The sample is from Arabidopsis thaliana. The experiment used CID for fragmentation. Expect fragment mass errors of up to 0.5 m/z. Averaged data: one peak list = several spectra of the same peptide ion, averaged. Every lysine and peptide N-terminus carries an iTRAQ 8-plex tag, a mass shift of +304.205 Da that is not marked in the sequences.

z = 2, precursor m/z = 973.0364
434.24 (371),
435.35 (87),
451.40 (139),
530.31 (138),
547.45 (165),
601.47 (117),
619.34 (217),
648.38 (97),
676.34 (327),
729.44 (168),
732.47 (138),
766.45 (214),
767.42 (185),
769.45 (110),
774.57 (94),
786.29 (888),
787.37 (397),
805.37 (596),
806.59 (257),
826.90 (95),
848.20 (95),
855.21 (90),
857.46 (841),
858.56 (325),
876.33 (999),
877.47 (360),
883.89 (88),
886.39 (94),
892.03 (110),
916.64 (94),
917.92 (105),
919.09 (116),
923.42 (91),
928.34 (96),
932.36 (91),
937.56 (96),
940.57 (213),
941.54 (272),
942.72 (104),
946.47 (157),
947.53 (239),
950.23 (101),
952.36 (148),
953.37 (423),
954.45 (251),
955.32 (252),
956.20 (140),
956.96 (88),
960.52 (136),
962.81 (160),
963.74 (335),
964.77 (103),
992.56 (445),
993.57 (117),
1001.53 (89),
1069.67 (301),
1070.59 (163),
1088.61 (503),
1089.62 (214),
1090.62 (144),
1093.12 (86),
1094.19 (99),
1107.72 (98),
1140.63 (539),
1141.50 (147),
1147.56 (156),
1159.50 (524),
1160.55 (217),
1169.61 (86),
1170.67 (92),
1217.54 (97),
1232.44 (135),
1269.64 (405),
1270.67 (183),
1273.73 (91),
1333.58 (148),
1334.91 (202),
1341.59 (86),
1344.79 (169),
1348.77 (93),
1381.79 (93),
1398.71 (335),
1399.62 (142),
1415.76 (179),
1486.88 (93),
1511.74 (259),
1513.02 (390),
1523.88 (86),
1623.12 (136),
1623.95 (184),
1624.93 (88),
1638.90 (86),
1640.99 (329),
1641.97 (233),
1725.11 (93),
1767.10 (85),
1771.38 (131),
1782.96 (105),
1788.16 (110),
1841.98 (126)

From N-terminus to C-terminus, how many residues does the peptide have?
17 residues in total.

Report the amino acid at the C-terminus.
Arginine, i.e. R.

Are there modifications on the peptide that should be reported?
No.

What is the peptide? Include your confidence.
ELEEAVLAGGAAANAVR, 99%

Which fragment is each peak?
530.31 y5 | 729.44 y8 | 786.29 y9 | 857.46 y10 | 1069.67 y12 | 1140.63 y13 | 1269.64 y14 | 1398.71 y15 | 1511.74 y16 | 434.24 b1 | 547.45 b2 | 676.34 b3 | 805.37 b4 | 876.33 b5 | 1088.61 b7 | 1159.50 b8 | 1273.73 b10 | 1344.79 b11 | 1415.76 b12 | 1486.88 b13 | 648.38 a3 | 947.53 a6 | 963.74 prec-H2O++ | 435.35 b1 isotope | 787.37 y9 isotope | 858.56 y10 isotope | 877.47 b5 isotope | 1089.62 b7 isotope | 1141.50 y13 isotope | 1160.55 b8 isotope | 1270.67 y14 isotope | 1399.62 y15 isotope

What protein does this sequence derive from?
Microtubule-associated protein 70-1 (MAP70.1, Q9C9X0), residues 271 to 287 (shared; other genes: 2).